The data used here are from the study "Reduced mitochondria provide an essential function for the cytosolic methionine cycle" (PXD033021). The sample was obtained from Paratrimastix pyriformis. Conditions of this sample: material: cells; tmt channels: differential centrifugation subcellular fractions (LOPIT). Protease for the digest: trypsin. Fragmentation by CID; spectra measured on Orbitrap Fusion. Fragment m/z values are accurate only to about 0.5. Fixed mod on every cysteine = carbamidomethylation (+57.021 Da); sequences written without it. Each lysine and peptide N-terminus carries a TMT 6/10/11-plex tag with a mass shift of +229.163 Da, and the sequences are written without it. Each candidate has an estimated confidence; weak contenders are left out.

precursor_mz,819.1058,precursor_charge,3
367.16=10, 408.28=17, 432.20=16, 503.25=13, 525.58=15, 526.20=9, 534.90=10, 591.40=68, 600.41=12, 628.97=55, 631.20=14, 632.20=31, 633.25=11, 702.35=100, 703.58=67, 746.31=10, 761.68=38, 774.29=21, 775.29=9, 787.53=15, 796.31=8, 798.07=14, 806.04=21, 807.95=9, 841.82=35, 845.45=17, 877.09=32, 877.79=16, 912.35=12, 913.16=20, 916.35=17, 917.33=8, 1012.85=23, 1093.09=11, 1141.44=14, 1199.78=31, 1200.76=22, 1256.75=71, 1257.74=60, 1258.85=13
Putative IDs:
#1 SAATAALPSSIPATAAAAAEADAAR [90%]
Modified residues: only the fixed ones
Formula: C101[13C]4H176N29[15N]O37
Calculated monoisotopic mass: 2454.2917 Da
Cleavages seen: 10 of 24
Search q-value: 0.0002
Organism: Paratrimastix pyriformis
Order not shown by the fragments: S1-A5, L7-I11, P12-A15, D22-R25
Annotated peaks:
- 702.35: b6
- 1256.75: y14
- 1257.74: y14 M+1
- 628.97: y14^2+
- 761.68: b15-H2O^2+
- 841.82: b17^2+
- 877.09: b18^2+
- 632.20: y6
- 1199.78: b11
- 1012.85: b21^2+
- 1200.76: b11 M+1
- 806.04: b16^2+
- 774.29: y8
- 913.16: y20^2+
- 916.35: y10
- 845.45: y9
- 877.79: y19^2+
- 432.20: y4
- 787.53: a7
- 631.20: b5
- 1141.44: b24^2+ or y13-H2O
- 503.25: y5
- 912.35: b8 or b19^2+
- 633.25: y6 M+1
- 775.29: y8 M+1
- 917.33: y10 M+1